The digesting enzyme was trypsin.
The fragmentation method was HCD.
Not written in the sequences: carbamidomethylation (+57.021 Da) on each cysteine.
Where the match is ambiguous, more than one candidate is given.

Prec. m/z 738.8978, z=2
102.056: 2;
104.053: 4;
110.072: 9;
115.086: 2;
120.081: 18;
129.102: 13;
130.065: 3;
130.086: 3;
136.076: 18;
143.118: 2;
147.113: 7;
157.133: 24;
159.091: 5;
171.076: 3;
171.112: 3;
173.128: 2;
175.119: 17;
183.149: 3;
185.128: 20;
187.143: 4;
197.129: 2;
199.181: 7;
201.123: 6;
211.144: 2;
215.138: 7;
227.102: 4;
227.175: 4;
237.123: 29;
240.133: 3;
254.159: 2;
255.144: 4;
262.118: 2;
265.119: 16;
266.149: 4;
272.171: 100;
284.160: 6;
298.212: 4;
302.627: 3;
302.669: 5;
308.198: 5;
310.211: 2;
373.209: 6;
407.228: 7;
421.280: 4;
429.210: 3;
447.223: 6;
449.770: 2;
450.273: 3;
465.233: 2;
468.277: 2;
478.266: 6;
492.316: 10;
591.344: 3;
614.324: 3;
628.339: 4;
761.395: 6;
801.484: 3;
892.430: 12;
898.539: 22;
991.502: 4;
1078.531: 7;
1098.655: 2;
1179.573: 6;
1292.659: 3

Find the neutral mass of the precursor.
By the relation M = (m/z − 1.00728) × 2, M is 1475.781 Da.

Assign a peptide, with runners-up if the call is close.
AILTSVMFNLDPR
Certainty: high

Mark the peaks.
175.119 is y1 | 272.171 is y2 | 614.324 is y5 | 761.395 is y6 | 892.430 is y7 | 991.502 is y8 | 1078.531 is y9 | 1179.573 is y10 | 1292.659 is y11 | 185.128 is b2 | 298.212 is b3 | 254.159 is y2-18 | 255.144 is y2-17 | 468.277 is b5-18 | 157.133 is a2 | 187.143 is int(LT-28) | 197.129 is int(LT-18) | 199.181 is int(IL-28) | 215.138 is int(LT) | 227.175 is int(IL) | 262.118 is int(FN) | 104.053 is imm M | 120.081 is imm F
Probable co-eluting peptide: TYLSLPPIIAPYK [z=2] - 147.113 is y1 | 265.119 is b2 | 407.228 is y3 | 465.233 is b4 | 478.266 is y4 | 591.344 is y5 | 801.484 is y7 | 898.539 is y8 | 1098.655 is y10